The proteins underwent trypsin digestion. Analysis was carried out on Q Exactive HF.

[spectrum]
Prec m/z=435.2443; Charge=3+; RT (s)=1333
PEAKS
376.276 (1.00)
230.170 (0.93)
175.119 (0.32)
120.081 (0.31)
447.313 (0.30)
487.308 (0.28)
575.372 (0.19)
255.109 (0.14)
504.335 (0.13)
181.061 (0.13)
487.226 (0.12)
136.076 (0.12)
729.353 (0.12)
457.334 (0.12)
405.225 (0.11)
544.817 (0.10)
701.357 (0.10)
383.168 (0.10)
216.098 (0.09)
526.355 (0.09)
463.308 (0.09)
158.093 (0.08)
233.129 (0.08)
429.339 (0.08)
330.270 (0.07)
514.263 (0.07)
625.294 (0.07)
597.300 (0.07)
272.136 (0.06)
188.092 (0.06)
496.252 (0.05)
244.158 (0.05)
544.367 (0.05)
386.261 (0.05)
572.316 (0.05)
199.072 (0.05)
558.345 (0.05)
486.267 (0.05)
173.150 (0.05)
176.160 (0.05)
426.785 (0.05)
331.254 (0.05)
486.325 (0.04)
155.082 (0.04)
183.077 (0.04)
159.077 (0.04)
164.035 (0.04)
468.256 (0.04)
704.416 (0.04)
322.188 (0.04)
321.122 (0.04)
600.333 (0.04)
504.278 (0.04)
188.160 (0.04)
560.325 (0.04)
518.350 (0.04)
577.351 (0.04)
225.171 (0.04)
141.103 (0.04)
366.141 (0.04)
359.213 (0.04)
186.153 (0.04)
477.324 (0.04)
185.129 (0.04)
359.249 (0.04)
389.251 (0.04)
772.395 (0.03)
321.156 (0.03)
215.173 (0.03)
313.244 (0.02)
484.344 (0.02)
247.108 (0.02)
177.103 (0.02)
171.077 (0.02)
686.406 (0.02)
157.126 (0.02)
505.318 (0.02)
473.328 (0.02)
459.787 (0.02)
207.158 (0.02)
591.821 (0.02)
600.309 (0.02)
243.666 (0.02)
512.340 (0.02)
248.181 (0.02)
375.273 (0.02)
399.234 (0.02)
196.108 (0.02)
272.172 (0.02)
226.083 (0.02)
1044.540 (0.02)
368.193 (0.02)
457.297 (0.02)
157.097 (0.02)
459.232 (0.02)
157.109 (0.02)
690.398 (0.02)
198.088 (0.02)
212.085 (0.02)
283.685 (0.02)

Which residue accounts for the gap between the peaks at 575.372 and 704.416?
The gap comes to 129.044. The residue that fits is glutamate (E), residue mass 129.043.

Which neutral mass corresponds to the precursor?
That works out to 1302.711 Da: (m/z − 1.00728) × 3.

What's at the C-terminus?
Lysine (K).

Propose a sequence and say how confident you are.
SQDRLEAQK(+229.16)
Match probability: 99%

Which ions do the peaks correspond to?
198.088 -> b2-H2O+, 199.072 -> b2-NH3+, 216.098 -> b2+, 230.170 -> cleaved tag, 244.158 -> y2-NH3++, 359.249 -> y1-NH3+, 376.276 -> y1+, 399.234 -> RLE internal, 459.232 -> a4+, 486.325 -> y2-H2O+, 487.226 -> b4+, 487.308 -> y6++, 504.335 -> y2+, 514.263 -> DRLE internal, 544.817 -> y7++, 558.345 -> y3-NH3+, 572.316 -> a5+, 575.372 -> y3+, 600.309 -> b5+, 600.333 -> y8-NH3++, 686.406 -> y4-H2O+, 701.357 -> a6+, 704.416 -> y4+, 729.353 -> b6+

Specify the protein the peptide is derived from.
Nucleobindin-1 (Nucb1, Q02819), residues 377 to 385.

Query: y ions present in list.
y1, y2, y3, y4, y6 and y7.

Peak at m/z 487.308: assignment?
The ion at m/z 487.308 is y6++, corresponding to the last 6 residues (RLEAQK), charge 2+.

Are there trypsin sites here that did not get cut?
Number missed: 1, directly after R4.